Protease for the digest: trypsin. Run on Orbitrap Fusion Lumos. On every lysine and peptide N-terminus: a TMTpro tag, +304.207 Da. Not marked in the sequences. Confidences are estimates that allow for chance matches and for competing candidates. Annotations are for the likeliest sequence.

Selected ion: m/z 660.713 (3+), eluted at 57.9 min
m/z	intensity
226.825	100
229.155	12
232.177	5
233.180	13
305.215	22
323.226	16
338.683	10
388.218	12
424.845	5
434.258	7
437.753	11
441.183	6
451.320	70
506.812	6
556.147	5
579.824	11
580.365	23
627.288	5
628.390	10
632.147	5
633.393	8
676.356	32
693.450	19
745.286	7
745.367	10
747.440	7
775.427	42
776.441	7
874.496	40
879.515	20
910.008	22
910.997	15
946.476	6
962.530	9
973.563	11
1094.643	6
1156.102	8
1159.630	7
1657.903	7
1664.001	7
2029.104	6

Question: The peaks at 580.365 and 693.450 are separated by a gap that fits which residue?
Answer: gap=113.085; residue=leucine or isoleucine (L/I); residue mass=113.084

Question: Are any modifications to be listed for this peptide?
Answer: No, none to report.

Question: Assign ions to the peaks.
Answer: 451.320 (y1), 775.427 (b5), 874.496 (b6), 676.356 (b4), 580.365 (y2), 305.215 (whole tag), 879.515 (y5), 693.450 (y3), 973.563 (b7), 434.258 (b1)

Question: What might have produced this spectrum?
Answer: EGQGVVVQGELEK (prob. 99%)

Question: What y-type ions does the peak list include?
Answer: y1, y2, y3 and y5.

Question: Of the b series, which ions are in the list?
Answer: b1, b4, b5, b6 and b7.

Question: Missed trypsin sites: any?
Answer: Missed sites: 0.

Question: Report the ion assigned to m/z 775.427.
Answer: It is b5 at m/z 775.427: the first 5 residues (EGQGV), charge 1+.